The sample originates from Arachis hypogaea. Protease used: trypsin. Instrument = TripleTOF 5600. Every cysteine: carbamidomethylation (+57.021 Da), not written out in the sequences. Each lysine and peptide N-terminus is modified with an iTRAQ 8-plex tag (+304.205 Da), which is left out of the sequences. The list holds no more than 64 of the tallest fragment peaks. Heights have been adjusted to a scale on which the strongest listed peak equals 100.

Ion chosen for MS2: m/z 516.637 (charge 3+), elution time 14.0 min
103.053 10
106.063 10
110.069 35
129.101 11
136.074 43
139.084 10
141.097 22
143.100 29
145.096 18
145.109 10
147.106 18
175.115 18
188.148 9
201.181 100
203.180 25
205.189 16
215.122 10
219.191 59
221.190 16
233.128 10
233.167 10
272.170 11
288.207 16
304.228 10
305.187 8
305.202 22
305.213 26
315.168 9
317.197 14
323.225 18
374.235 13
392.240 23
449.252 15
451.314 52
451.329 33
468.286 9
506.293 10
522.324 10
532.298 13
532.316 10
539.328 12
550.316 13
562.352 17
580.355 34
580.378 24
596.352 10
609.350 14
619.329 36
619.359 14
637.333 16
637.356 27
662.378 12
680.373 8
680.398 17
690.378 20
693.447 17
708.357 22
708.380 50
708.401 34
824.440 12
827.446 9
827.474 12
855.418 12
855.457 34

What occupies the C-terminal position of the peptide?
Lysine, symbol K.

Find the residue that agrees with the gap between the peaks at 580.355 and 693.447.
The interval measures 113.092 and matches leucine or isoleucine (L/I), residue mass 113.084.

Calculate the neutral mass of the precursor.
Computed: 1546.889 Da. Method: (m/z − 1.00728) × 3.

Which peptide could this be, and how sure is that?
SGTSAFLEK (secure, 99%)

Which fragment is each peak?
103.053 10 unknown
106.063 10 unknown
110.069 35 unknown
129.101 11 unknown
136.074 43 unknown
139.084 10 unknown
141.097 22 unknown
143.100 29 unknown
145.096 18 unknown
145.109 10 unknown
147.106 18 unknown
175.115 18 unknown
188.148 9 unknown
201.181 100 unknown
203.180 25 unknown
205.189 16 unknown
215.122 10 unknown
219.191 59 unknown
221.190 16 unknown
233.128 10 unknown
233.167 10 unknown
272.170 11 unknown
288.207 16 unknown
304.228 10 unknown
305.187 8 unknown
305.202 22 unknown
305.213 26 whole tag
315.168 9 unknown
317.197 14 unknown
323.225 18 unknown
374.235 13 unknown
392.240 23 b1
449.252 15 unknown
451.314 52 y1
451.329 33 unknown
468.286 9 unknown
506.293 10 unknown
522.324 10 a3
532.298 13 b3-H2O
532.316 10 unknown
539.328 12 unknown
550.316 13 b3
562.352 17 y2-H2O
580.355 34 y2
580.378 24 unknown
596.352 10 unknown
609.350 14 a4
619.329 36 b4-H2O
619.359 14 unknown
637.333 16 unknown
637.356 27 b4
662.378 12 unknown
680.373 8 unknown
680.398 17 unknown
690.378 20 b5-H2O
693.447 17 y3
708.357 22 unknown
708.380 50 b5
708.401 34 unknown
824.440 12 unknown
827.446 9 unknown
827.474 12 unknown
855.418 12 unknown
855.457 34 b6